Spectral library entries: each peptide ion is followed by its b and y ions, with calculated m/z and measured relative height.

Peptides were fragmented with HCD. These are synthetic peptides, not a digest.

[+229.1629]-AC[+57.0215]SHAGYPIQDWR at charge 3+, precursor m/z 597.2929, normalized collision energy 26
175.119 4 y1
343.168 75 b4++
361.198 100 y2
378.687 47 b5++
407.197 90 b6++
407.714 49 y6++
461.238 2 b2
476.225 3 y3
488.729 79 b7++
537.255 6 b8++
548.270 10 b3
593.797 12 b9++
604.284 12 y4
621.804 2 y10++
657.827 6 b10++
685.329 9 b4
715.340 62 b11++
717.368 7 y5
756.366 4 b5
813.388 4 b6
814.421 67 y6
976.451 15 b7
977.484 12 y7
1034.505 20 y8
1105.542 10 y9

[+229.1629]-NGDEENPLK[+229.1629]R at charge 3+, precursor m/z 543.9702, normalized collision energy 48
175.119 93 y1
266.692 3 y2++
344.213 26 b1
371.760 23 y4++
401.235 19 b2
428.782 19 y5++
493.303 7 y6++
516.262 100 b3
532.377 3 y2
557.825 15 y7++
643.849 6 y9++
645.304 43 b4
742.514 9 y4
774.347 31 b5
856.557 3 y5
888.390 24 b6

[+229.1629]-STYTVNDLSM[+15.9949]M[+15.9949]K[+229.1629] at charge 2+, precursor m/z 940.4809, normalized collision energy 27
317.202 39 b1
376.276 36 y1
418.250 37 b2
523.311 14 y2
581.313 49 b3
650.328 6 y9++
670.347 11 y3
682.361 47 b4
757.379 20 y4
781.429 48 b5
870.463 61 y5
895.472 30 b6
985.490 12 y6
1010.499 100 b7
1099.532 34 y7
1123.583 26 b8
1198.601 10 y8
1210.615 13 b9
1299.649 17 y9
1357.651 8 b10
1462.712 6 y10

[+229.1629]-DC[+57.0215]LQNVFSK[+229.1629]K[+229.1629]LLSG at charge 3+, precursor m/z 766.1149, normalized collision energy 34
345.197 83 b1
505.228 73 b2
595.897 40 y7++
618.312 50 b3
669.431 80 y8++
718.966 30 y9++
746.370 60 b4
746.497 43 y5
840.016 40 y11++
860.413 100 b5
959.482 37 b6
976.574 60 y13++
1106.550 23 b7
1190.787 47 y7
1337.856 43 y8

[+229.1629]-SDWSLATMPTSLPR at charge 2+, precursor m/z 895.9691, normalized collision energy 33
175.119 9 y1
272.172 27 y2
317.202 18 b1
432.229 100 b2
618.308 18 b3
670.388 18 y6
705.341 18 b4
818.425 18 b5
889.462 18 b6
902.476 9 y8
973.514 18 y9
990.509 9 b7
1121.550 9 b8
1359.709 9 y12

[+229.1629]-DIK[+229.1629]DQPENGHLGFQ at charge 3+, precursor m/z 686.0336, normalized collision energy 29
147.076 24 y1
294.145 13 y2
345.197 7 b1
351.166 4 y3
408.273 3 b3++
458.281 2 b2
464.250 9 y4
465.787 68 b4++
529.816 39 b5++
578.342 3 b6++
601.309 4 y5
642.864 21 b7++
658.331 3 y6
699.885 26 b8++
728.396 100 b9++
772.374 1 y7
796.925 37 b10++
853.467 5 b11++
856.452 1 y13++
881.978 6 b12++
930.566 7 b4
955.512 2 b13++
998.469 2 y9
1058.625 3 b5

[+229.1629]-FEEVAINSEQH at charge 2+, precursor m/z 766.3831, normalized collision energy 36
156.077 100 y1
284.135 7 y2
377.239 10 b1
413.178 3 y3
500.210 4 y4
506.281 14 b2
614.253 4 y5
635.324 36 b3
727.337 2 y6
734.392 39 b4
798.374 1 y7
805.429 64 b5
918.513 21 b6
1032.556 10 b7
1119.588 4 b8
1248.631 5 b9
1376.690 2 b10